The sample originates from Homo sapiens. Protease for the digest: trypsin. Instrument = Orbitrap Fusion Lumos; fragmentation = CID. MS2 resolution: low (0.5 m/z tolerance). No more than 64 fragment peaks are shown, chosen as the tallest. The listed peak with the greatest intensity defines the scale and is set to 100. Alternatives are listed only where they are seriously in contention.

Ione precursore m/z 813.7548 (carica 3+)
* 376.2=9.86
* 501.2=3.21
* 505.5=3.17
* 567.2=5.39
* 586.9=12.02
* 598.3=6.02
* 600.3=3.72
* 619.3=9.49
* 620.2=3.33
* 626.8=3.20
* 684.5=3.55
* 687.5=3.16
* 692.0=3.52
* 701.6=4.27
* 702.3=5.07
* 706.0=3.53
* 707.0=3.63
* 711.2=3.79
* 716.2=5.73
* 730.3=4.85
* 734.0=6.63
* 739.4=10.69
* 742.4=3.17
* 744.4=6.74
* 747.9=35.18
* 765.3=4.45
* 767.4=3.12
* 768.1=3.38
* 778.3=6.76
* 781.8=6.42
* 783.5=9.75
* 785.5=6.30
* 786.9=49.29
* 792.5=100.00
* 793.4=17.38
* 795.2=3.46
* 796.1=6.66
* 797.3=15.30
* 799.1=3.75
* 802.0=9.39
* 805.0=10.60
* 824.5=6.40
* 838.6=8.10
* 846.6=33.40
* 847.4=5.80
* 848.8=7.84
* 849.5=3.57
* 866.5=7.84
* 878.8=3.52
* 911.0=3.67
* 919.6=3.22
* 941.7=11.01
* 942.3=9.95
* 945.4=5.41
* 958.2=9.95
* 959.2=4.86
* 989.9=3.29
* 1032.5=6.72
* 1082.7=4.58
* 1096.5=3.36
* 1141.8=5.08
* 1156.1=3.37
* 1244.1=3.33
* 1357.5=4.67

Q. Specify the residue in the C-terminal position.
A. K, lysine.

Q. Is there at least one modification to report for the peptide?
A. Yes. Mods: a TMT 6/10/11-plex tag on the N-terminus, oxidation on M3 and a TMT 6/10/11-plex tag on K18.

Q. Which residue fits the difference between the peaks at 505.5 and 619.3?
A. A residue mass of 114.0, that of asparagine (N), matches the observed gap of 113.8.

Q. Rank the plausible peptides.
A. [TMT6plex]-AAM[Oxidation]FTAGSNFNHVVQNEK[TMT6plex]
Confidence: 0.99

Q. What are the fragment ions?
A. y1+ at 376.2 | y2+ at 505.5 | y3+ at 619.3 | y3+ iso1 at 620.2 | b12++ at 747.9 | b5+ at 767.4 | y12-H2O++ at 792.5 | b13++ at 797.3 | b6+ or b14-NH3++ at 838.6 | y5+ at 846.6 | y5+ iso1 at 847.4 | b15++ at 911.0 | b17++ at 1032.5 | y7+ at 1082.7 | b9+ at 1096.5

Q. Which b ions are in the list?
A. b5, b9, b12, b13, b15 and b17.

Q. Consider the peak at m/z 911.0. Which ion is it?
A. Identity of m/z 911.0: b15++ - the first 15 residues (AAMFTAGSNFNHVVQ), charge 2+.

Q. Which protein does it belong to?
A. Protein-S-isoprenylcysteine O-methyltransferase (ICMT, O60725), residues 176 to 193.

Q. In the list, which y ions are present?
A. y1, y2, y3, y5 and y7.